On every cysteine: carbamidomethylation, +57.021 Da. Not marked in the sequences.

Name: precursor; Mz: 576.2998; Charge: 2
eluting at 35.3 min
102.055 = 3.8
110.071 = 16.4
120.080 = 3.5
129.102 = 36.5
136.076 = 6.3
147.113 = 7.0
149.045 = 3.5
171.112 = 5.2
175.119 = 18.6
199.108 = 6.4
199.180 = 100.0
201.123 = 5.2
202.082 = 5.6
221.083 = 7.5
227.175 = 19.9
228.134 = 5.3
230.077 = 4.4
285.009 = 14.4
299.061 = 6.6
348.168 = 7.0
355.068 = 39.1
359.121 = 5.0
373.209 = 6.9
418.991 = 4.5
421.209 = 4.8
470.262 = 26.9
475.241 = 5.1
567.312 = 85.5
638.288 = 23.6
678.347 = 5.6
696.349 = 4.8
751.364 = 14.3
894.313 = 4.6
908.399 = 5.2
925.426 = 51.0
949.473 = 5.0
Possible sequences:
- LINDEPPPEK: 99%
Mods: none | Molecular formula: C51H82N12O18 | Error: -1.7 ppm | Share of listed intensity explained: 66% | Backbone bonds with an ion: 6 of 9 | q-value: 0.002 | Precursor neutral mass: 1150.585 Da | Residues the ladder does not order: N3-D4, P8-E9
Ion assignments: 102.06 [Imm-E], 129.10 [y(1)-H2O], 147.11 [y(1)], 199.18 [a(2)], 202.08 [int(ND-CO)], 227.18 [b(2)], 228.13 [int(IN)], 230.08 [int(ND)], 359.12 [int(NDE)], 373.21 [y(3)], 421.21 [int(EPPP)], 470.26 [y(4)], 567.31 [y(5)], 678.35 [y(6)-H2O], 696.35 [y(6)], 908.40 [y(8)-NH3], 925.43 [y(8)]

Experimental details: The digestion used trypsin. The mass spectrometer used was Q Exactive HF, with HCD as the fragmentation method.